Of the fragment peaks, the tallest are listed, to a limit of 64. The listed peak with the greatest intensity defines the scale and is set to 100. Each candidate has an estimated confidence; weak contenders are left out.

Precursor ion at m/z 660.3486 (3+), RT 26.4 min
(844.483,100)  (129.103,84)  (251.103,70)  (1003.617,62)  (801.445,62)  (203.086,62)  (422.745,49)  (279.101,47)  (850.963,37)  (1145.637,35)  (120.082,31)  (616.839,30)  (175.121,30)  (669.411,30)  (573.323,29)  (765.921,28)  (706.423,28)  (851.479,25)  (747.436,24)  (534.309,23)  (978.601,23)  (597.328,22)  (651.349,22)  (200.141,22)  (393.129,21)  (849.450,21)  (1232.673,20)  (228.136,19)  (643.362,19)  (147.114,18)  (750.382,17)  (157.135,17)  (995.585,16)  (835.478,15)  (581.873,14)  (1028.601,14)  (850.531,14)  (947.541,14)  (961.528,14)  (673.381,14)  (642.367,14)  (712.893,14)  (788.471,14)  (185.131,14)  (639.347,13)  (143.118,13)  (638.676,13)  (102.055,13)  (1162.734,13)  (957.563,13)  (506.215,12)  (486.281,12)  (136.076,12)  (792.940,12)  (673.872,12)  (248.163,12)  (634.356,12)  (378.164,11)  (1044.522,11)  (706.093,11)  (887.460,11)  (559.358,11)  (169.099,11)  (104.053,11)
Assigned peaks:
y1 +R: 175.12
y4 +VYP: 534.31
y6 +TD: 750.38
y7 +V: 849.45
y10 +PAK: 1145.64
y10²⁺: 573.32
y11 +S: 1232.67
y11²⁺: 616.84
y12²⁺ +L: 673.38
y14²⁺ +NA: 765.92
y15²⁺ +A: 801.45
b2 +DY: 279.10
b3 +V: 378.16
a2: 251.10
imm(Y): 136.08
Peptide call: DYVANALSPAKVTDVYPR
Estimated probability: 99%
Not ruled out: none
Calculated mass: 1978.0160 Da
Error: +4.0 ppm
Explained intensity: 29%
From protein: Transcription termination/antitermination protein NusA (nusA, A0A8S0X0F1)
Observed mass: 1978.024 Da
Stretches of unproven order: D1-Y2, N5-A6, P9-K11, T13-D14, V15-P17

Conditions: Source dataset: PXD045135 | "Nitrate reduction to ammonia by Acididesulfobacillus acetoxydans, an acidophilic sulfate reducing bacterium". Sample species: Acididesulfobacillus acetoxydans. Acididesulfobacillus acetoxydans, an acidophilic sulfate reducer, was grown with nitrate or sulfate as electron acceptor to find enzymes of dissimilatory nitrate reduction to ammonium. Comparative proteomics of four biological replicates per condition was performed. Experimental condition: strain: DSM 29876; material: cells; medium: anoxic basal medium with glycerol and yeast extract; time: mid-exponential phase; treatment: nitrate as electron acceptor (20 mM nitrate). The digest was prepared with trypsin. MS2 spectra: HCD, acquired on Orbitrap Exploris 480.